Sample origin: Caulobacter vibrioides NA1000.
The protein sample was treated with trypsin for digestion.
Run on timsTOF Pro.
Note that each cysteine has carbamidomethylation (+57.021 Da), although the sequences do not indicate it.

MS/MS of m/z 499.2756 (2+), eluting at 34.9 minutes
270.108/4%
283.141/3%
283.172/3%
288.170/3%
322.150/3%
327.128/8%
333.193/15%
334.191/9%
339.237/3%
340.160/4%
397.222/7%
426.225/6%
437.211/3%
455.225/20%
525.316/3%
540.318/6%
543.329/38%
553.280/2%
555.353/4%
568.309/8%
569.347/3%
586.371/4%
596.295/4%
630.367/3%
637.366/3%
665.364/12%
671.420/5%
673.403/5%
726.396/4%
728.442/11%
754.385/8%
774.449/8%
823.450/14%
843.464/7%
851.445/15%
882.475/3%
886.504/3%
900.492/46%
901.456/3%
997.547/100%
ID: PGDGKPIWK, 99%
Theoretical neutral mass: 996.5393 Da; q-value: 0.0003; Observed mass: 996.537 Da; Specificity: one end was not made by the enzyme; Residues whose order the peaks leave open: P6-I7
Fragment matches:
parent 997.547
y8 900.492
y4 543.329
b5 455.225
b8 851.445
y2 333.193
a8 823.450
b7 665.364
y6 728.442
b4 327.128
y7 843.464
int. PIW 397.222
b8^2 426.225
y5 671.420
b3 270.108
y4-H2O 525.316
a7 637.366
y8-H2O 882.475
int. KPI 339.237
b5-H2O 437.211